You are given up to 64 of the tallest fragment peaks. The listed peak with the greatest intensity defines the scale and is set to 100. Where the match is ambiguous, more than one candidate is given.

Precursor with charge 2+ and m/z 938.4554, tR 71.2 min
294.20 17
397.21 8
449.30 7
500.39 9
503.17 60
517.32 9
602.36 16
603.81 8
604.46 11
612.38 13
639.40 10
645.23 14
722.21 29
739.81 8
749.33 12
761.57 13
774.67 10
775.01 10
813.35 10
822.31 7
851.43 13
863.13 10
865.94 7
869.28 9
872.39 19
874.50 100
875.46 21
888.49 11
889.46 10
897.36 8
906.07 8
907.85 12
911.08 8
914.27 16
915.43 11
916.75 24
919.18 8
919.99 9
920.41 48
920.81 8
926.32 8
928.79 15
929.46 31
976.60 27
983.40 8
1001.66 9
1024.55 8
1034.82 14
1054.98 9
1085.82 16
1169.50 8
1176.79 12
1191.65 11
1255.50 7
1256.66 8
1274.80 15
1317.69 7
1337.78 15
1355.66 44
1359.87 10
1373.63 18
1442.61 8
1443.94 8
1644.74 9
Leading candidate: GSAVANEASLTGESVPQMK
Match probability: 0.90
Elemental formula: C77H130N22O30S
Precursor mass error: -4.3 ppm
Intensity explained: 30%
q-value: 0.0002
Protein: Cation-transporting ATPase (AB1Y20_000527, A0AB34KAP0)
Position in protein: 430-448
Taxon: Prymnesium parvum
Residues whose order the peaks leave open: G1-N6, E7-A8, S9-L10, G12-S14, P16-K19
Assignments:
294.20 17 ?
397.21 8 ?
449.30 7 ?
500.39 9 b6
503.17 60 y4
517.32 9 ?
602.36 16 y5
603.81 8 ?
604.46 11 ?
612.38 13 b7-NH3
639.40 10 ?
645.23 14 ?
722.21 29 ?
739.81 8 ?
749.33 12 ?
761.57 13 ?
774.67 10 ?
775.01 10 ?
813.35 10 ?
822.31 7 ?
851.43 13 ?
863.13 10 ?
865.94 7 ?
869.28 9 ?
872.39 19 ?
874.50 100 ?
875.46 21 ?
888.49 11 ?
889.46 10 ?
897.36 8 ?
906.07 8 ?
907.85 12 ?
911.08 8 ?
914.27 16 ?
915.43 11 ?
916.75 24 ?
919.18 8 ?
919.99 9 ?
920.41 48 ?
920.81 8 ?
926.32 8 ?
928.79 15 ?
929.46 31 precursor-H2O++
976.60 27 y9
983.40 8 b11-H2O
1001.66 9 b11
1024.55 8 ?
1034.82 14 ?
1054.98 9 ?
1085.82 16 ?
1169.50 8 b13-H2O
1176.79 12 y11
1191.65 11 ?
1255.50 7 ?
1256.66 8 b14-H2O
1274.80 15 b14
1317.69 7 ?
1337.78 15 ?
1355.66 44 b15-H2O
1359.87 10 ?
1373.63 18 b15
1442.61 8 a16
1443.94 8 ?
1644.74 9 ?

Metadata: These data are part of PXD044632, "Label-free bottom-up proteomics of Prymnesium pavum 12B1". The biological source of the sample is Prymnesium parvum. Bottom-up label-free proteomics of the haptophyte alga Prymnesium parvum strain 12B1, aimed at finding tryptic peptides that confirm expression of the putative giant PKZILLA polyketide synthase proteins. One cell pellet was digested and injected three times as technical replicates. Sample conditions: strain: 12B1; material: lyophilized cell pellet; extract: tryptic peptides (urea/SDS lysate). The protease used was trypsin. Fragmentation: CID; instrument: Orbitrap Fusion. MS2 resolution: low (0.5 m/z tolerance).